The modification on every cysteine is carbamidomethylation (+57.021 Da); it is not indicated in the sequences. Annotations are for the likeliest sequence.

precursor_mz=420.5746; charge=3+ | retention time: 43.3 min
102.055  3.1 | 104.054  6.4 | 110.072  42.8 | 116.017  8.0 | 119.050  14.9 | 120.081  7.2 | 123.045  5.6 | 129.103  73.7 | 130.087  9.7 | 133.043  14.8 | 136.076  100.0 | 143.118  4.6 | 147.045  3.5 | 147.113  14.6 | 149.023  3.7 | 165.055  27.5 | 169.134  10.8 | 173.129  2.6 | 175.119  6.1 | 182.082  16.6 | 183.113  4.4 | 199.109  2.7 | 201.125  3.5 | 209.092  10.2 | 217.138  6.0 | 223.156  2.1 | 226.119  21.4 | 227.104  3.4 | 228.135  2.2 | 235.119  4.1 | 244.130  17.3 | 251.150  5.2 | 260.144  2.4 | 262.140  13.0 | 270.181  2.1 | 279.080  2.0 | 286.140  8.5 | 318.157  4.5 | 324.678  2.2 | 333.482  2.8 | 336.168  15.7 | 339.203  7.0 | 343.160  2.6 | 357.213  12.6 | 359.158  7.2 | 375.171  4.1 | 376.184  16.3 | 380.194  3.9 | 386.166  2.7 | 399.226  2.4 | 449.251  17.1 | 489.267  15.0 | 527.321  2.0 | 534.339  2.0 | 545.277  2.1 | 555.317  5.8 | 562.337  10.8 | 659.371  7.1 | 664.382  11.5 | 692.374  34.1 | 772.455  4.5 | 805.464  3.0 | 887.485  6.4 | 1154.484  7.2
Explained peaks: 129.10 y1-H2O | 244.13 y2-H2O | 376.18 y3 | 489.27 y4 | 147.11 y1 | 262.14 y2 | 130.09 y1-NH3 | 359.16 y3-NH3 | 659.37 y6 | 104.05 M immonium | 887.49 y8 | 217.14 a2 | 772.46 y7
Best candidate: IMKDLGLLNDK (50%) / IMKDLGILNDK (50%)
The I/L forms fit the peaks equally well.
Measured neutral mass: 1258.702 Da

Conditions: Sample details: material: cell pellet. Digestion enzyme: trypsin. The peptides were measured on Q Exactive.